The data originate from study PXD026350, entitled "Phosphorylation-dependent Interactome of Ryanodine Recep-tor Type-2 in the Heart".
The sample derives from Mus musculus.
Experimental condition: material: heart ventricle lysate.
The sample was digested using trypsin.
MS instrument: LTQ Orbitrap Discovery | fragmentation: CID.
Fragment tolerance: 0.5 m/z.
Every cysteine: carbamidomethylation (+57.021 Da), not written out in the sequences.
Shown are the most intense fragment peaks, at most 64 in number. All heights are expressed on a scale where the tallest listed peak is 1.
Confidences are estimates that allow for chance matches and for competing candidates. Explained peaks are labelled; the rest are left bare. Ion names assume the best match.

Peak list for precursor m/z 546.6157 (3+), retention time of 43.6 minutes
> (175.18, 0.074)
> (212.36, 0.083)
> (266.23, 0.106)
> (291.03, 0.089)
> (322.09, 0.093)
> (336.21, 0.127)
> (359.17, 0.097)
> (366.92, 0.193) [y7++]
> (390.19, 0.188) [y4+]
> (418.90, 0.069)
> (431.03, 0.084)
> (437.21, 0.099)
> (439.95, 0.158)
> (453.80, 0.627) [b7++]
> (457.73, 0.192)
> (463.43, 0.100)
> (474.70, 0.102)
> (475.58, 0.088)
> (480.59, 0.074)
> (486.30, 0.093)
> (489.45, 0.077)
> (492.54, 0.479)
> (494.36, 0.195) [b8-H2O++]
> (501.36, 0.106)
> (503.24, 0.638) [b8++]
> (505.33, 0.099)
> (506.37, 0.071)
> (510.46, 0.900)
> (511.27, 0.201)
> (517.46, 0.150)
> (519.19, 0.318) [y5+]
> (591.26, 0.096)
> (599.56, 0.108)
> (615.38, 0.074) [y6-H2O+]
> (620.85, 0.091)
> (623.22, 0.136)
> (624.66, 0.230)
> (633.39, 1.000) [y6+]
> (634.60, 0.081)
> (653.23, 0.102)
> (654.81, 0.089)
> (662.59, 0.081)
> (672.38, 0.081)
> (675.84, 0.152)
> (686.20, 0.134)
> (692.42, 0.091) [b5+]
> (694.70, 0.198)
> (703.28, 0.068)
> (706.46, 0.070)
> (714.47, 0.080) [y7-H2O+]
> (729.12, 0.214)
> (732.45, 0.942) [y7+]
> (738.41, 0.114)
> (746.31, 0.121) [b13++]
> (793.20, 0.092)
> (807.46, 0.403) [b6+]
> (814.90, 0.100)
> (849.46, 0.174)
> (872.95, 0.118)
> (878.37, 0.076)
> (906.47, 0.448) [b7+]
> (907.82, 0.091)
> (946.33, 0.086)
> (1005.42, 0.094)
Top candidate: RQFIFDVVNEGGEK
Match probability: 0.99
Other possibilities: none
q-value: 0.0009; Protein match: Ryanodine receptor 2 (Ryr2, E9Q401); Residues: 4169-4182; Protein's organism: Mus musculus; Precursor neutral mass: 1636.825 Da